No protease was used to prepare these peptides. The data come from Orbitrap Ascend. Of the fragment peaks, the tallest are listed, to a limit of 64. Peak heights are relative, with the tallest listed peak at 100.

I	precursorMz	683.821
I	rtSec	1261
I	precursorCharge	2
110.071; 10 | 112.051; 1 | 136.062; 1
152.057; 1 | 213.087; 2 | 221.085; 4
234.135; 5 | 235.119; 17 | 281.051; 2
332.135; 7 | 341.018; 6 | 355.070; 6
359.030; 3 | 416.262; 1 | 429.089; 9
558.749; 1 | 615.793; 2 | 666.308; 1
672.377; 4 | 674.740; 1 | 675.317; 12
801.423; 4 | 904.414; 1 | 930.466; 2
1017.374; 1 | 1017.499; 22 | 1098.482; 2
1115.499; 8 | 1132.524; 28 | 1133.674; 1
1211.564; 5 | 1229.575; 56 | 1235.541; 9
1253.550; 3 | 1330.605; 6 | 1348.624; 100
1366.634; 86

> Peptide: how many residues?
It has 11 residues.

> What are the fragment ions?
imm. H at 110.071, int PD at 213.087, b2+ at 235.119, b3-H2O+ at 332.135, y3+ at 416.262, y5+ at 672.377, y6+ at 801.423, y7+ at 930.466, y8+ at 1017.499, y9-NH3+ at 1115.499, y9+ at 1132.524, y10-H2O+ at 1211.564, y10+ at 1229.575, b10+ at 1235.541, parent+ at 1366.634

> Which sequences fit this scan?
HPDSEEQQQRL, 99%

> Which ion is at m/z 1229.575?
The ion at m/z 1229.575 is y10+, corresponding to the last 10 residues (PDSEEQQQRL), charge 1+.

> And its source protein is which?
Talin-1 (TLN1, Q9Y490), residues 880 to 890.

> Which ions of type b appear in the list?
b2 and b10.

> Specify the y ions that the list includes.
y3, y5, y6, y7, y8, y9 and y10.